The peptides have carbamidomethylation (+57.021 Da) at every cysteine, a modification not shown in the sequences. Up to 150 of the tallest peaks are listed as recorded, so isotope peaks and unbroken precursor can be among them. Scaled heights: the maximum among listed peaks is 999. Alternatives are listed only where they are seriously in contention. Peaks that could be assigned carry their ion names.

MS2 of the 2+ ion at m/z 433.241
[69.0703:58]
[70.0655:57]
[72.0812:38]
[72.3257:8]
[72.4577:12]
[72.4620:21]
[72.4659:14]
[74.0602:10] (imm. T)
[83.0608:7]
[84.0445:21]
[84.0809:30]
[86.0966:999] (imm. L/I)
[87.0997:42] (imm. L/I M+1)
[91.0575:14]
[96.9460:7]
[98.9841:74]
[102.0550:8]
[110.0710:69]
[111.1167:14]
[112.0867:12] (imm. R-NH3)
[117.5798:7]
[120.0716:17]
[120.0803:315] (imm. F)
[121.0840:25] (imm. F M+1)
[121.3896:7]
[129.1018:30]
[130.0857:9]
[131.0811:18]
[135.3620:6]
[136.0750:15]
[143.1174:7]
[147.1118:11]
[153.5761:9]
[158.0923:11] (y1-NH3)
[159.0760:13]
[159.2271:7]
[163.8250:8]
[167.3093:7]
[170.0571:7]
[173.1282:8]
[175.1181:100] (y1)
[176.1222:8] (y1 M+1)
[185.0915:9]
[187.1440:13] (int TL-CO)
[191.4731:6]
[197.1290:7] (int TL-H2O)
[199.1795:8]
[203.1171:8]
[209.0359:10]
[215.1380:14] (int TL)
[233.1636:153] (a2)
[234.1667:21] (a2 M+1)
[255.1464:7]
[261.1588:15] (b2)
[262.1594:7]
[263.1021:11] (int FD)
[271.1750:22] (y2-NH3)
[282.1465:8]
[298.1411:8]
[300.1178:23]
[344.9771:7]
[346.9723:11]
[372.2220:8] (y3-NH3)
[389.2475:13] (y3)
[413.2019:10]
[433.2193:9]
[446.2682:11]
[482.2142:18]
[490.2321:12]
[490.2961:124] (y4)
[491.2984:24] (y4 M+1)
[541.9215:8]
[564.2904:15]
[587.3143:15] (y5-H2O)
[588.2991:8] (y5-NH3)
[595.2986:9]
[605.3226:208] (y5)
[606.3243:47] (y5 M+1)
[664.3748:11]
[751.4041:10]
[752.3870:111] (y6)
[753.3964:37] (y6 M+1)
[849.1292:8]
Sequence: IFDTTLR 85%; or LFKDTNK 10%
PTMs: none; Formula: C39H64N10O12; Monoisotopic mass: 864.4705 Da; Intensity explained: 73%; Backbone bonds with an ion: 5 of 6; Order not fixed by the main ion series: T5-L6

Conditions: Sample origin: Nitrospira moscoviensis. Sample conditions: run type: fraction series; strain: M-1; genome: NZ_CP011801.1; material: cells; medium: NOB mineral salts medium with nitrite; setting: membrane bioreactor, steady state; extract: soluble protein fraction, high pH reversed-phase fractionated; fraction: high pH fraction 6. Enzymatic digestion was performed using trypsin. What were the spectra measured on? Q Exactive.